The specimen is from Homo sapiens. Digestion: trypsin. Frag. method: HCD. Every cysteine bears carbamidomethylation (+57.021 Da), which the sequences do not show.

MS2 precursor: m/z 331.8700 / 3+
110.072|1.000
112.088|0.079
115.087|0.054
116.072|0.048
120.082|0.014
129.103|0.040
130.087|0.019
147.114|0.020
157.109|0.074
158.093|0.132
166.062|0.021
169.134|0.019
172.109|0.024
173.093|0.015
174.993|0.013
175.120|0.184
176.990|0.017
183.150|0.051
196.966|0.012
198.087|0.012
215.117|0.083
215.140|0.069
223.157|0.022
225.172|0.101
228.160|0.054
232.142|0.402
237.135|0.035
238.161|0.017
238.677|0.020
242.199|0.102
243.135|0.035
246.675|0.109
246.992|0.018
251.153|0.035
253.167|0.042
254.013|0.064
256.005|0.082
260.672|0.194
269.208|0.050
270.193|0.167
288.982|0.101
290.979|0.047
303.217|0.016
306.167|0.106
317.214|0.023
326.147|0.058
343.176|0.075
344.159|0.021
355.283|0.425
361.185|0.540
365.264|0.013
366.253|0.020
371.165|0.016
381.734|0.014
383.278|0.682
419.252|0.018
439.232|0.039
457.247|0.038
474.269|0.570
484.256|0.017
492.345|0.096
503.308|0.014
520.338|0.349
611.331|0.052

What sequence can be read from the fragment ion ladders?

The precursor is at m/z 331.8700, its charge is 3+, and its neutral mass is 992.588 Da.

y series read C-terminus first; origin at water plus a proton (19.018):
y1 175.120: +156.102 = R
y2 232.142: +57.022 = G
y3 361.185: +129.043 = E
y4 474.269: +113.084 = L/I
y5 611.331: +137.062 = H
Remainder from the last y ion to MH+: 382.26 = an unread stretch

Stepping through the b ions from the N-terminus, beginning from a proton (1.007):
b2 270.193: +269.186 = maybe L/I + R; order not shown
b3 383.278: +113.085 = L/I
b4 520.338: +137.060 = H

What the steps support is [269.186]LHLEGR; they leave the rest open. L is written for L/I.

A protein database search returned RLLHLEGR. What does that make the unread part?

269.186: RL, 269.185 by calculation
Calculated mass 992.588 Da; observed 992.588 Da.

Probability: 0.90
Identified fragments: 175.120 is y1, 232.142 is y2, 361.185 is y3, 474.269 is y4, 611.331 is y5, 306.167 is y5^2, 419.252 is y7^2, 270.193 is b2, 383.278 is b3, 520.338 is b4, 260.672 is b4^2, 317.214 is b5^2, 381.734 is b6^2, 157.109 is y1-18, 158.093 is y1-17, 215.117 is y2-17, 343.176 is y3-18, 344.159 is y3-17, 457.247 is y4-17, 253.167 is b2-17, 365.264 is b3-18, 366.253 is b3-17, 503.308 is b4-17, 242.199 is a2, 355.283 is a3, 492.345 is a4, 215.140 is int LE-28, 223.157 is int LH-28, 243.135 is int LE, 251.153 is int LH, 110.072 is immonium H, 112.088 is immonium R-17